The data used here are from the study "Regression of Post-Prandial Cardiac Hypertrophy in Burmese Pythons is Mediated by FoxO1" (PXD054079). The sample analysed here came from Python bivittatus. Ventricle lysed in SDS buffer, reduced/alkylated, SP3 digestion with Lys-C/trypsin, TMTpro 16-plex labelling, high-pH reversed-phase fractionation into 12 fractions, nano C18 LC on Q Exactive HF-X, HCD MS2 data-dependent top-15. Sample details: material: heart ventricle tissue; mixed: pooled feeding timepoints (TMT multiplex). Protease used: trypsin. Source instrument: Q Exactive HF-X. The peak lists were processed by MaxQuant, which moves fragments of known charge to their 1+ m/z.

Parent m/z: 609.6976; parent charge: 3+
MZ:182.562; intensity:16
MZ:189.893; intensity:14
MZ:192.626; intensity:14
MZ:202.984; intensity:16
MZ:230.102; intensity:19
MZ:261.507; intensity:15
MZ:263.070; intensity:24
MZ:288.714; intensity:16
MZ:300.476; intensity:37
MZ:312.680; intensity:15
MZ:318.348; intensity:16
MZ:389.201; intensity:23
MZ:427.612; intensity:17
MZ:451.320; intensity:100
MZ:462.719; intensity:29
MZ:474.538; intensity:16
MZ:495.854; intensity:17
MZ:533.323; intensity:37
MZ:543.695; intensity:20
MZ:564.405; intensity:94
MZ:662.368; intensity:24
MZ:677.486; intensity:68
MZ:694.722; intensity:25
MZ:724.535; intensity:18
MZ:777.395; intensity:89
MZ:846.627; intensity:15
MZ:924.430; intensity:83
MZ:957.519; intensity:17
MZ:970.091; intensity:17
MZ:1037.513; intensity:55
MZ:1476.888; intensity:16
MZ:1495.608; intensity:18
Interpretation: (tmtpro)-DLEDM(ox)LILIK(tmtpro) [confident, 99%]
Calculated monoisotopic mass: 1826.0720 Da; Precursor mass error: -0.6 ppm; Bond coverage: 8 of 9; Observed mass: 1826.071 Da; Residues whose order the peaks leave open: D1-L2
Peak assignments: 263.070 int. DM(ox) | 451.320 y1 | 533.323 b2 | 564.405 y2 | 662.368 b3 | 677.486 y3 | 777.395 b4 | 924.430 b5 | 1037.513 b6